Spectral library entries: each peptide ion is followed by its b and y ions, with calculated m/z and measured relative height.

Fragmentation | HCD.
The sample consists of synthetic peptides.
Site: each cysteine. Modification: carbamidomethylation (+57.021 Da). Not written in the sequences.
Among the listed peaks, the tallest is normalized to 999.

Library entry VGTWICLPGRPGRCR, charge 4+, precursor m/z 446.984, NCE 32
    [157.097,102] b2
    [175.119,126] y1
    [246.129,86] y3²⁺
    [258.145,66] b3
    [319.172,40] y8³⁺
    [356.866,18] y9³⁺
    [410.210,188] y10³⁺
    [429.727,33] y7²⁺
    [447.905,282] y11³⁺
    [478.254,497] y8²⁺
    [509.931,118] y12³⁺
    [534.796,247] y9²⁺
    [543.614,30] y13³⁺
    [548.272,45] y4
    [562.621,88] y14³⁺
    [614.811,999] y10²⁺
    [645.325,42] y5
    [671.353,575] y11²⁺
    [764.393,125] y12²⁺

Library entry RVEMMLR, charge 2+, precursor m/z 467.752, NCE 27
    [175.119,999] y1
    [256.177,47] b2
    [288.203,27] y2
    [380.696,35] b6²⁺
    [385.219,371] b3
    [516.260,267] b4
    [550.284,376] y4
    [647.300,767] b5
    [679.327,322] y5
    [760.384,998] b6
    [778.395,555] y6

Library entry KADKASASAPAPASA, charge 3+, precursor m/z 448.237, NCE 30
    [177.087,857] y2
    [200.139,87] b2
    [248.124,214] y3
    [345.177,98] y4
    [380.203,67] b8²⁺
    [415.722,95] b9²⁺
    [464.248,883] b10²⁺
    [499.767,999] b11²⁺
    [513.267,94] y6
    [548.293,355] b12²⁺
    [583.812,105] b13²⁺
    [584.304,68] y7
    [759.400,177] b8
    [830.437,387] b9
    [927.489,204] b10
    [998.527,418] b11

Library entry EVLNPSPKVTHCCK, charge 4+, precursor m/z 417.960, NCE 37
    [147.113,204] y1
    [229.118,64] b2
    [302.620,89] y4²⁺
    [307.143,381] y2
    [343.837,70] y8³⁺
    [353.144,118] y5²⁺
    [372.848,31] y9³⁺
    [402.678,82] y6²⁺
    [405.199,71] y10³⁺
    [466.726,292] y7²⁺
    [467.174,837] y3
    [515.252,999] y8²⁺
    [558.768,489] y9²⁺
    [604.233,532] y4
    [607.294,233] y10²⁺
    [705.281,818] y5
    [804.349,894] y6
    [932.444,295] y7
    [1029.497,255] y8
    [1116.529,64] y9

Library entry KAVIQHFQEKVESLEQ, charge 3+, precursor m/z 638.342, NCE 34
    [147.076,999] y1
    [200.139,159] b2
    [276.119,58] y2
    [299.208,153] b3
    [339.208,145] b6²⁺
    [412.292,207] b4
    [476.772,110] b8²⁺
    [540.350,210] b5
    [541.293,350] b9²⁺
    [605.341,269] b10²⁺
    [654.875,307] b11²⁺
    [677.409,327] b6
    [719.396,339] b12²⁺
    [762.912,194] b13²⁺
    [819.454,167] b14²⁺
    [824.478,201] b7
    [883.975,100] b15²⁺
    [952.536,112] b8
    [1081.579,275] b9

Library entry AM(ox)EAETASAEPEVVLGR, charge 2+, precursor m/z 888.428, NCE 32
    [175.119,102] y1
    [219.080,523] b2
    [232.140,187] y2
    [345.224,221] y3
    [348.122,640] b3
    [419.159,298] b4
    [444.293,234] y4
    [543.361,154] y5
    [548.202,93] b5
    [649.250,65] b6
    [672.404,21] y6
    [720.287,44] b7
    [769.457,999] y7
    [807.319,21] b8
    [878.356,13] b9
    [898.499,309] y8
    [969.536,347] y9
    [1007.399,14] b10
    [1056.568,760] y10
    [1127.605,488] y11
    [1228.653,568] y12
    [1357.696,303] y13
    [1428.733,142] y14
    [1557.776,105] y15

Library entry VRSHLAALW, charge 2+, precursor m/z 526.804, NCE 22
    [205.097,351] y1
    [297.180,16] b5²⁺
    [318.181,239] y2
    [332.698,89] b6²⁺
    [368.217,883] b7²⁺
    [389.218,43] y3
    [424.759,999] b8²⁺
    [460.255,39] y4
    [480.268,55] b4
    [573.340,14] y5
    [593.352,100] b5
    [664.389,156] b6
    [735.426,401] b7
    [797.430,10] y7
    [848.510,421] b8

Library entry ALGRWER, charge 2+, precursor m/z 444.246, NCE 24
    [175.119,999] y1
    [185.128,171] b2
    [242.150,25] b3
    [304.162,25] y2
    [323.675,21] y4²⁺
    [352.185,77] y5²⁺
    [398.251,62] b4
    [408.727,66] y6²⁺
    [490.241,98] y3
    [584.330,32] b5
    [703.363,32] y5
    [713.373,868] b6

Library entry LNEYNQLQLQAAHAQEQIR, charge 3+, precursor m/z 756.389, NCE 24
    [175.119,34] y1
    [228.134,536] b2
    [288.203,14] y2
    [357.177,419] b3
    [416.262,23] y3
    [441.233,58] y7²⁺
    [476.752,23] y8²⁺
    [512.270,125] y9²⁺
    [520.240,80] b4
    [545.304,25] y4
    [576.299,124] y10²⁺
    [632.841,304] y11²⁺
    [634.283,60] b5
    [673.363,49] y5
    [696.871,436] y12²⁺
    [744.400,95] y6
    [753.413,799] y13²⁺
    [762.342,63] b6
    [817.442,390] y14²⁺
    [874.464,999] y15²⁺
    [881.459,94] y7
    [952.496,54] y8
    [955.995,790] y16²⁺
    [1003.484,21] b8
    [1020.516,737] y17²⁺
    [1023.533,70] y9
    [1077.538,161] y18²⁺
    [1151.592,50] y10
    [1264.676,24] y11
    [1392.734,16] y12

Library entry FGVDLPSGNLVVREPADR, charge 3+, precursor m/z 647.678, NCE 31
    [175.119,86] y1
    [205.097,82] b2
    [304.166,36] b3
    [419.193,95] b4
    [458.236,40] y4
    [471.262,16] y8²⁺
    [532.277,27] b5
    [613.336,24] y11²⁺
    [656.852,52] y12²⁺
    [705.378,999] y13²⁺
    [742.399,9] b14²⁺
    [761.920,163] y14²⁺
    [773.383,9] b8
    [819.434,232] y15²⁺
    [842.448,11] y7
    [868.968,34] y16²⁺
    [897.479,62] y17²⁺

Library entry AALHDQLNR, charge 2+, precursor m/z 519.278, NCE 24
    [143.081,54] b2
    [175.119,66] y1
    [256.166,53] b3
    [289.162,48] y2
    [391.699,999] y6²⁺
    [393.224,195] b4
    [402.246,52] y3
    [448.241,696] y7²⁺
    [483.759,216] y8²⁺
    [508.251,136] b5
    [530.305,185] y4
    [636.310,46] b6
    [645.331,481] y5
    [749.394,49] b7
    [782.390,414] y6
    [863.437,51] b8
    [895.474,74] y7

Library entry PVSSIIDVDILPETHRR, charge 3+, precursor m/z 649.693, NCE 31
    [175.119,48] y1
    [197.128,193] b2
    [284.160,60] b3
    [285.167,13] y4²⁺
    [371.193,23] b4
    [398.215,19] y6²⁺
    [454.757,12] y7²⁺
    [484.277,23] b5
    [511.299,176] y8²⁺
    [568.812,13] y9²⁺
    [569.327,10] y4
    [618.346,204] y10²⁺
    [675.860,109] y11²⁺
    [732.402,243] y12²⁺
    [788.944,90] y13²⁺
    [795.422,35] y6
    [832.460,131] y14²⁺
    [875.976,999] y15²⁺
    [908.506,12] y7
    [925.510,205] y16²⁺